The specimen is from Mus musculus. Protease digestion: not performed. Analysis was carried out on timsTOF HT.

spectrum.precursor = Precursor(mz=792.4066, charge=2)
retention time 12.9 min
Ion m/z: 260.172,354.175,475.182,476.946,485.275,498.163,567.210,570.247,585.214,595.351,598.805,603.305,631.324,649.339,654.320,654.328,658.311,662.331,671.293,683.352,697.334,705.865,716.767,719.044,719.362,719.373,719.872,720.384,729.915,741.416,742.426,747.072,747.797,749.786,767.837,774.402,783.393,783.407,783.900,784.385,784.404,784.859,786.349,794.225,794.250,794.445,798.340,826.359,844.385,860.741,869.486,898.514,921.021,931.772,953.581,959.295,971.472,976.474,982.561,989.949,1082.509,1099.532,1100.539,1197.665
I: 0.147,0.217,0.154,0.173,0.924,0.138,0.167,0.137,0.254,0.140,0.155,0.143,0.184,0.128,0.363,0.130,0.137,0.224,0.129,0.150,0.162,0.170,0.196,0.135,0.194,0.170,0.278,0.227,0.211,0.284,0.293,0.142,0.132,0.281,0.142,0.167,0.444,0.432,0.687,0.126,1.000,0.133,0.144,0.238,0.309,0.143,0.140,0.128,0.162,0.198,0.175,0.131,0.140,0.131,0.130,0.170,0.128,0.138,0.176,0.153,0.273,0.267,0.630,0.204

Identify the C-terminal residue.
Q = glutamine.

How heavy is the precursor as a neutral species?
1582.799 Da, i.e. (m/z − 1.00728) × 2.

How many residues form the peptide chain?
13 amino acid residues.

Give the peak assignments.
485.275 is y(4)+, 741.416 is y(6)+ +KQ, 869.486 is y(7)+ +Q, 982.561 is y(8)+ +L, 1197.665 is y(10)+ +SQ, 971.472 is b(8)+, 1099.532 is b(9)+ +Q, 598.805 is b(10)++ +P, 719.373 is b(12)++ +QL, 719.872 is y(12)-NH3++, 585.214 is b(5)-NH3+, 826.359 is b(7)-NH3+, 1082.509 is b(9)-NH3+, 654.320 is b(11)-NH3++, 783.393 is p-H2O++, 783.900 is p-NH3++, 354.175 is int. QPQ, 784.404 is p-NH3++ iso1

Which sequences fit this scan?
QEESQLQKQPQLQ 99%

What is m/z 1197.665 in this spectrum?
The ion observed at m/z 1197.665 is y(10)+. It represents the last 10 residues (SQLQKQPQLQ), charge 1+.

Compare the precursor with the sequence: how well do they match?
Computed m/z 792.4048, giving +2.2 ppm error.

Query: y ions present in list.
y4, y6, y7, y8 and y10.

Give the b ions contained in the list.
b8, b9, b10 and b12.